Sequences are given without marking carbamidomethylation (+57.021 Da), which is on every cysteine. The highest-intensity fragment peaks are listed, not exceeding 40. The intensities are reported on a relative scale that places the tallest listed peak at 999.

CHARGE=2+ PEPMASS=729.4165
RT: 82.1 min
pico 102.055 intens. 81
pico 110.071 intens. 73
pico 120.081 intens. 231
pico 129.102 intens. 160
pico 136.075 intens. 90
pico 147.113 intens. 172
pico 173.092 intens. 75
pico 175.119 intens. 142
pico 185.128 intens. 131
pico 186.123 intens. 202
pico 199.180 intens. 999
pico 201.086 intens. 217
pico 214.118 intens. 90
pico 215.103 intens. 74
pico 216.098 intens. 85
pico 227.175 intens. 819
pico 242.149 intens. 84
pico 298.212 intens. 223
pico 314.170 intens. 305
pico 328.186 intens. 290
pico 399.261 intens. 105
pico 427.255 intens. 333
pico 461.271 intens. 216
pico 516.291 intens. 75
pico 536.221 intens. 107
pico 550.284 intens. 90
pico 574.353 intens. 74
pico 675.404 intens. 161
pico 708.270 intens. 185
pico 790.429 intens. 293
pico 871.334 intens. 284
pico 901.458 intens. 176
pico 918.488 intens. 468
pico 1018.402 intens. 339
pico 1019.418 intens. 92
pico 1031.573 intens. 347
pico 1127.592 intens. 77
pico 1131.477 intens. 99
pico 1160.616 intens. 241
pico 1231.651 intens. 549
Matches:
- ILAEIQDTLSQVK	near certain
Modifications: none; Chemical formula: C64H112N16O22; Intensity explained: 72%; Backbone bonds with an ion: 9 of 12; Precursor neutral mass: 1456.818 Da; Residues whose order the peaks leave open: S10-V12
Ions assigned:
pico 102.055 intens. 81 "imm E"
pico 110.071 intens. 73 "unassigned"
pico 120.081 intens. 231 "unassigned"
pico 129.102 intens. 160 "y1-H2O"
pico 136.075 intens. 90 "unassigned"
pico 147.113 intens. 172 "y1"
pico 173.092 intens. 75 "internal AE-CO"
pico 175.119 intens. 142 "unassigned"
pico 185.128 intens. 131 "internal LA"
pico 186.123 intens. 202 "unassigned"
pico 199.180 intens. 999 "a2"
pico 201.086 intens. 217 "internal AE"
pico 214.118 intens. 90 "unassigned"
pico 215.103 intens. 74 "unassigned"
pico 216.098 intens. 85 "internal SQ"
pico 227.175 intens. 819 "b2"
pico 242.149 intens. 84 "internal IQ"
pico 298.212 intens. 223 "b3"
pico 314.170 intens. 305 "internal LAE"
pico 328.186 intens. 290 "unassigned"
pico 399.261 intens. 105 "a4"
pico 427.255 intens. 333 "b4"
pico 461.271 intens. 216 "y4"
pico 516.291 intens. 75 "y9++"
pico 536.221 intens. 107 "unassigned"
pico 550.284 intens. 90 "unassigned"
pico 574.353 intens. 74 "y5"
pico 675.404 intens. 161 "y6"
pico 708.270 intens. 185 "unassigned"
pico 790.429 intens. 293 "y7"
pico 871.334 intens. 284 "unassigned"
pico 901.458 intens. 176 "y8-NH3"
pico 918.488 intens. 468 "y8"
pico 1018.402 intens. 339 "unassigned"
pico 1019.418 intens. 92 "unassigned"
pico 1031.573 intens. 347 "y9"
pico 1127.592 intens. 77 "unassigned"
pico 1131.477 intens. 99 "unassigned"
pico 1160.616 intens. 241 "y10"
pico 1231.651 intens. 549 "y11"

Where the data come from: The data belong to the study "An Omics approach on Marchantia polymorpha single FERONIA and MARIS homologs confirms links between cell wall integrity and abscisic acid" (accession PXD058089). Species sampled: Marchantia polymorpha. Conditions of this sample: run type: fraction series; material: thallus with rhizoids; pooled conditions: Tak-1, Tak-2, Mpfer-1, Mpmri-1; extract: strong cation exchange fractionation; fraction: SCX fraction 7. The protein sample was treated with trypsin for digestion. How were the spectra acquired? On Q Exactive Plus, using HCD.